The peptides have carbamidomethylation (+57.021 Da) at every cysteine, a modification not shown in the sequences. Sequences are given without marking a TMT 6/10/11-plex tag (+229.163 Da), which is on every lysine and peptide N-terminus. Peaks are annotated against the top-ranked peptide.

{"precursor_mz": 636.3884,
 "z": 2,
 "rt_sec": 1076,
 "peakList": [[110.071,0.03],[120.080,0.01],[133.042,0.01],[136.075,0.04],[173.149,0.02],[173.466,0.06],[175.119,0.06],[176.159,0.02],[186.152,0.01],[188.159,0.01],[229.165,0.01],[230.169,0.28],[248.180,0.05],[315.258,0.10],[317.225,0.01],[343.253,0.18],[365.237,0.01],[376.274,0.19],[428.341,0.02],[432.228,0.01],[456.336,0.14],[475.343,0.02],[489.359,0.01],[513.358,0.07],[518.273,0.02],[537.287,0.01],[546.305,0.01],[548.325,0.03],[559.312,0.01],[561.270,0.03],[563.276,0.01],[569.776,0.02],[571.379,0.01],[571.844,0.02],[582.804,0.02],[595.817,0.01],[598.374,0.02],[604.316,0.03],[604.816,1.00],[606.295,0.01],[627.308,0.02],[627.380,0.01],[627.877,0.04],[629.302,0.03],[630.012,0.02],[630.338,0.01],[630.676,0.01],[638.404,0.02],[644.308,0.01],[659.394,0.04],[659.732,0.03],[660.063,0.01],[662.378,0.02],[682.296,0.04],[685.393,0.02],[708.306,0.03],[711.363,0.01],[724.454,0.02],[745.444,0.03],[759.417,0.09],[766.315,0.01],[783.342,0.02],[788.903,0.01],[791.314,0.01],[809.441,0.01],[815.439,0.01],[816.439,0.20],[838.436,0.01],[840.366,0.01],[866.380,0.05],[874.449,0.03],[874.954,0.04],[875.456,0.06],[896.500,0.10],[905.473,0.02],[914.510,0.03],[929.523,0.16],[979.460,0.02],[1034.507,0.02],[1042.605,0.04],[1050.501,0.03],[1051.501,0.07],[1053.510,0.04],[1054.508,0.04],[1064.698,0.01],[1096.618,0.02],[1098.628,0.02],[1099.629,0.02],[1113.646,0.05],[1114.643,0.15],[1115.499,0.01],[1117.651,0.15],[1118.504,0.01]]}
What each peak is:
- 376.27: y(1)
- 548.33: y(3)
- 759.42: y(5)
- 816.44: y(6)
- 929.52: y(7)
- 343.25: b(1)
- 456.34: b(2)
- 513.36: b(3)
- 724.45: b(5)
- 896.50: b(7)
- 315.26: a(1)
- 428.34: a(2)
- 627.38: precursor-H2O 2+
- 627.88: precursor-NH3 2+
- 230.17: intact tag
Peptide call: LLGPNGDK
Match probability: 0.99
Runners-up: none
Theoretical neutral mass: 1270.7651 Da
Precursor error: -2.2 ppm
Protein match: Ribonuclease III-like protein (CTHT_0050320, G0SCV2)
Organism: Chaetomium thermophilum
Stretches of unproven order: P4-N5, G6-D7

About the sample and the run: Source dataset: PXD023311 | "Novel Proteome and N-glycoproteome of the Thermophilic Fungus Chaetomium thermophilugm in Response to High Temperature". Species sampled: Thermochaetoides thermophila. Conditions of this sample: strain: CGMCC 3.17990; material: mycelium; medium: CCM medium; time: 3 days growth; temperature: 30, 50 and 55 °C mixed in one TMT set; fraction: 9. Protein digestion was performed with trypsin. The mass spectrometer used was Q Exactive Plus, with HCD as the fragmentation method.